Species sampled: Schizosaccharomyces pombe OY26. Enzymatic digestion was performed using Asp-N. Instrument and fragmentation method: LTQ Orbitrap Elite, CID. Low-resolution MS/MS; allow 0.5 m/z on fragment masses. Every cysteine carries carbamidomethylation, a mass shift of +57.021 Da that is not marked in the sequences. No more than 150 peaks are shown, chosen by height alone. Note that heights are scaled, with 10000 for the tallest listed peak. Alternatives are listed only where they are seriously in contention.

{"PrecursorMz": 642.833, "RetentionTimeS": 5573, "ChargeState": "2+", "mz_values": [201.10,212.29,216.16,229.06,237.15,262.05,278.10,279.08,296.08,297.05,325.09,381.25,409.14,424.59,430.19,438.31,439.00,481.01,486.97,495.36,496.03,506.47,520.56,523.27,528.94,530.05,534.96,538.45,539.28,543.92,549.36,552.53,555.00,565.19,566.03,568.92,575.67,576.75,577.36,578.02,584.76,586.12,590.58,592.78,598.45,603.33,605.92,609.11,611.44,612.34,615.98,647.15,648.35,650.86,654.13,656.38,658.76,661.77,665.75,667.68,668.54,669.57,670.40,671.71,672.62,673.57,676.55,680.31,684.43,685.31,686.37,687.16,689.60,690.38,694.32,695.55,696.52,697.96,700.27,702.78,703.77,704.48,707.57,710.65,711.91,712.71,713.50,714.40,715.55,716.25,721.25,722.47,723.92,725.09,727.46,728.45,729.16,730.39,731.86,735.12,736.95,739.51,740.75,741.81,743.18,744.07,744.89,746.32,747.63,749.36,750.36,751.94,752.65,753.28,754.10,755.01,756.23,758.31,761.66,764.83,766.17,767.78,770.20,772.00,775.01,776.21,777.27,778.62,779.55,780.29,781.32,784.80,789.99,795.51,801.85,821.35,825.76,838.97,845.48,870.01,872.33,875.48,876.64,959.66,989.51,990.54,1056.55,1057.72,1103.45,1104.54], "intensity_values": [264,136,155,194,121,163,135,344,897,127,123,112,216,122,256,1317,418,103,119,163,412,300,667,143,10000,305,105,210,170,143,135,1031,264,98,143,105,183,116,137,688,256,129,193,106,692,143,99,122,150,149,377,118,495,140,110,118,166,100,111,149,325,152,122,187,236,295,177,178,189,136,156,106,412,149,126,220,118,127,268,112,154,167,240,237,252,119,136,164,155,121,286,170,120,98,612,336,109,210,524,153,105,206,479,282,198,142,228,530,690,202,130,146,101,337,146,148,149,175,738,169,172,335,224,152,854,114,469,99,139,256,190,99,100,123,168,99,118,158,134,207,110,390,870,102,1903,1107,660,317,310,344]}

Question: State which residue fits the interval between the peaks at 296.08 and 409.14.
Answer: The two peaks differ by 113.06; this matches leucine or isoleucine (L/I), residue mass 113.08.

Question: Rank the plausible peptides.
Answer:
1. DIPNVTHVINY	firm

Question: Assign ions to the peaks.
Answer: 201.10: a2; 279.08: y2-NH3; 296.08: y2; 409.14: y3; 528.94: y9^2; 552.53: b10^2; 746.32: y6; 749.36: a7; 777.27: b7; 989.51: b9; 990.54: b9 iso1; 1056.55: y9; 1057.72: y9 iso1; 1103.45: b10

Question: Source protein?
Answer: ATP-dependent RNA helicase ded1 (ded1, O13370), residues 495 to 505.